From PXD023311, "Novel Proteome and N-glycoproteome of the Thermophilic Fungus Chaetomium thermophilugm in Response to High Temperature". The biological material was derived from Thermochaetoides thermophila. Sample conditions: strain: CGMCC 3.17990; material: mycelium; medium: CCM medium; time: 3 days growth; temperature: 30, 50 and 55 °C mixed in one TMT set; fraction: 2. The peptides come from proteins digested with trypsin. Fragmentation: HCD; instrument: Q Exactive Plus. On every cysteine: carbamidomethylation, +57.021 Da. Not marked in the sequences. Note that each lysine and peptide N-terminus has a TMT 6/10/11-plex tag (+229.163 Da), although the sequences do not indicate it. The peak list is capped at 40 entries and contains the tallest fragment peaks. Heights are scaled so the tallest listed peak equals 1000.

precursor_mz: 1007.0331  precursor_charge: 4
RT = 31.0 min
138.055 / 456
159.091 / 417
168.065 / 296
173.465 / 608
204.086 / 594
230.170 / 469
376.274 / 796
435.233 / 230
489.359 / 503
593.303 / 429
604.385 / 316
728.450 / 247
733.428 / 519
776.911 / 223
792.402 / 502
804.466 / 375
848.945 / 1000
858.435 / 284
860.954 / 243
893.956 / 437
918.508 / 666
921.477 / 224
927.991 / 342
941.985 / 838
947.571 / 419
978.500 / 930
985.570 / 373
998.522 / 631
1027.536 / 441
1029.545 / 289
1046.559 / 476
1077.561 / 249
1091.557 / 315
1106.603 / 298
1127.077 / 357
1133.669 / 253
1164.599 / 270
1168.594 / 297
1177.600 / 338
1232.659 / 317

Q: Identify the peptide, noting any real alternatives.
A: TNIAVYTNPQHDLWIGEATPTLQSVQNAEDLK
Reliability: very high

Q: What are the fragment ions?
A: y1 at 376.274, y2 at 489.359, y3 at 604.385, y4 at 733.428, y5 at 804.466, y6 at 918.508, y7 at 1046.559, y9 at 1232.659, b5 at 728.450, b8 at 1106.603, b12^2+ at 792.402, b13^2+ at 848.945, b14^2+ at 941.985, b15^2+ at 998.522, b17^2+ at 1091.557, b18^2+ at 1127.077, b19^2+ at 1177.600, y7-17 at 1029.545, y16-17^2+ at 978.500, b19-18^2+ at 1168.594, imm. W at 159.091, intact tag at 230.170